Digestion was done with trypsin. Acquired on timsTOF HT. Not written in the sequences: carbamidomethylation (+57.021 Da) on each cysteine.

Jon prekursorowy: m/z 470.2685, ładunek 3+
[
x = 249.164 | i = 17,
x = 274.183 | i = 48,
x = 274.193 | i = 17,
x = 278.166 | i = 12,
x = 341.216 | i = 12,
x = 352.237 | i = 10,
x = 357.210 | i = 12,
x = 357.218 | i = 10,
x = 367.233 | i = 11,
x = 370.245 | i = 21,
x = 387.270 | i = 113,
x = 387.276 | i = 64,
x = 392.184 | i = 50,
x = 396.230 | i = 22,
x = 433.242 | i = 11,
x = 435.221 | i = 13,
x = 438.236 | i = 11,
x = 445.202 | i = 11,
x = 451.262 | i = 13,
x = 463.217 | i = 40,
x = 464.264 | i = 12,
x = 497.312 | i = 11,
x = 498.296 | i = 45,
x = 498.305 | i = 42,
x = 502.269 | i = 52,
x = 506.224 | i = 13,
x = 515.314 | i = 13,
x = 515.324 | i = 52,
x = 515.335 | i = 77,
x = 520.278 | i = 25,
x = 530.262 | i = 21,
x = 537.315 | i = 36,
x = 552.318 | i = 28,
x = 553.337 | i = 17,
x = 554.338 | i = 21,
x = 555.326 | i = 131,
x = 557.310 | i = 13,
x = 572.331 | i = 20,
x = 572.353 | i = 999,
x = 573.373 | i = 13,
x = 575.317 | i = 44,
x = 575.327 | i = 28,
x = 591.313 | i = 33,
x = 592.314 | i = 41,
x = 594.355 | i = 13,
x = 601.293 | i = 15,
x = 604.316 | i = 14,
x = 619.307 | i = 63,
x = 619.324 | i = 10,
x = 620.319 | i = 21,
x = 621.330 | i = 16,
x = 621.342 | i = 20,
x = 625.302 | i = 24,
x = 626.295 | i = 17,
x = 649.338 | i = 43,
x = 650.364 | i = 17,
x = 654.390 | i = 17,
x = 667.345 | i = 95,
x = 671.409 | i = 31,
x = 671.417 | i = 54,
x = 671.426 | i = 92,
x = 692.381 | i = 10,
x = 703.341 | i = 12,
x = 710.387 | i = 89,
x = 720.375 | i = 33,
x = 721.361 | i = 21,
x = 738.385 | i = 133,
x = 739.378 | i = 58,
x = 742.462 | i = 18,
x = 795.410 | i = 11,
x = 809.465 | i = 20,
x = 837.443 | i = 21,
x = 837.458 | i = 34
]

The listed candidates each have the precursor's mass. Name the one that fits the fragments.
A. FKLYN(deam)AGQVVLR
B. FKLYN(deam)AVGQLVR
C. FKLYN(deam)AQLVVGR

B, which is FKLYN(deam)AVGQLVR. Matching b and y ions: 7 for A, 10 for B and 5 for C.

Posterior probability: 98%
Matched peaks: 274.18 (y2), 278.17 (y5-NH3++), 341.22 (int QLV), 370.25 (y3-NH3), 387.27 (y3), 392.18 (int LYN(deam)), 463.22 (int LYN(deam)A), 464.26 (prec-H2O+++), 498.31 (y4-NH3), 502.27 (y9-NH3++), 515.34 (y4), 520.28 (int KLYN(deam)), 552.32 (b4), 555.33 (y5-NH3), 572.35 (y5), 649.34 (b5-H2O), 654.39 (y6-NH3), 667.35 (b5), 671.42 (y6), 710.39 (a6), 720.38 (b6-H2O), 721.36 (b6-NH3), 738.39 (b6), 742.46 (y7), 837.44 (b7)